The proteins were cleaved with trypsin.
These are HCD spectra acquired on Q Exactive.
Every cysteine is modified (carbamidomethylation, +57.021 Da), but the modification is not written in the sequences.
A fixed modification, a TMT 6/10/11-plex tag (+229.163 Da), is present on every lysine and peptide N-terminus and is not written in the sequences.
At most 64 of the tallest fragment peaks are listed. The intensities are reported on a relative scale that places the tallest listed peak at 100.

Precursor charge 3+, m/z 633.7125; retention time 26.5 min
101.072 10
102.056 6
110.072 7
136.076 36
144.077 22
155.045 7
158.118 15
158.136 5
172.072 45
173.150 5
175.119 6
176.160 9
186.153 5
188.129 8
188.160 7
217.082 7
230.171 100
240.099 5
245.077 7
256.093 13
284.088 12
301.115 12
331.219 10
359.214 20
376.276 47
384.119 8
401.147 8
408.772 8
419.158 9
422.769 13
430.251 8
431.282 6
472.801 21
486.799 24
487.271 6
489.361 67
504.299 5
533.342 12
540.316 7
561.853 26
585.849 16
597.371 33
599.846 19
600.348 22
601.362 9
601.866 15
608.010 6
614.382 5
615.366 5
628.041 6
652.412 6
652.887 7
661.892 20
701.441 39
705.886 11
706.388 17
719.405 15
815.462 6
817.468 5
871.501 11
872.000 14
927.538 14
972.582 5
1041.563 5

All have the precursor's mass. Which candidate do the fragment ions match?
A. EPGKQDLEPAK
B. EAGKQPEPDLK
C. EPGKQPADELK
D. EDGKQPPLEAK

Answer B: EAGKQPEPDLK. In terms of matched b and y ions, the counts are 2 for A, 12 for B, 4 for C and 2 for D.

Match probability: 99%
Peak assignments: 230.171: tag ion, 489.361: y2, 376.276: y1, 701.441: y4, 486.799: b5²⁺, 600.348: b7²⁺ 13C, 359.214: b1, 599.846: b7²⁺, 706.388: b9²⁺ 13C, 927.538: y6, 422.769: b4²⁺, 705.886: b9²⁺, 331.219: a1, 101.072: Q immonium, 430.251: b2, 102.056: E immonium, 628.041: parent-NH3³⁺, 487.271: b3, 614.382: int. AGKQ, 972.582: b5